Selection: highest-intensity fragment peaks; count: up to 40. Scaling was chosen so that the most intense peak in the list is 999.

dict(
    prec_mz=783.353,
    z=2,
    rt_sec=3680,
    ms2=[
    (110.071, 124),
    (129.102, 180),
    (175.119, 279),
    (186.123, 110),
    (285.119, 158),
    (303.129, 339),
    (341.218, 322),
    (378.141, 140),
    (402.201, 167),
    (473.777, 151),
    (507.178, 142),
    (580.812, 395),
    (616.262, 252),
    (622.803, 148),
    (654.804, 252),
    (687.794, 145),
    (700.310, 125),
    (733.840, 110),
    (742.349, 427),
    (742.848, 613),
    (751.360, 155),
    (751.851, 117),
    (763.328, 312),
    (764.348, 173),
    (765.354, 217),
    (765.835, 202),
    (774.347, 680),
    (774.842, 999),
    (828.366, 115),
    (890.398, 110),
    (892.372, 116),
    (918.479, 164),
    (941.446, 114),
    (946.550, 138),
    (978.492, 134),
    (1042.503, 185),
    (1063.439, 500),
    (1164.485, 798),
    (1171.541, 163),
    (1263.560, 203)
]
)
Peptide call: QEHETLQSQYM[Oxidation]R
Chance of being right: 99%
Molecular formula: C64H100N20O24S; Explained intensity: 34%; Cleavages seen: 7 of 11; Neutral mass: 1564.691 Da; Order not fixed by the main ion series: Q1-E2, S8-M11
Peak assignments:
ion	m/z
y1	175.119
y5	700.310
y6	828.366
y7	941.446
y8	1042.503
y9	1171.541
y10++	654.804
y10-CH4SO++	622.803
b3-NH3	378.141
p-CH4SO++	751.360
p-H2O++	774.347
p-NH3++	774.842
H immonium	110.071
Probable second peptide in the scan: SSQVTGNEFGSC[Carbamidomethyl]HR, charge 2, m/z 783.34; its peaks: b3 303.129, b4 402.201, y5 616.262, y6 763.328, y7 892.372, y9 1063.439, y10 1164.485, y11 1263.560

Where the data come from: Sample conditions: organism: Synechococcus; treatment: cyanophage infection. Protease for the digest: trypsin. For these measurements the instrument was Q Exactive and fragmentation was done by HCD.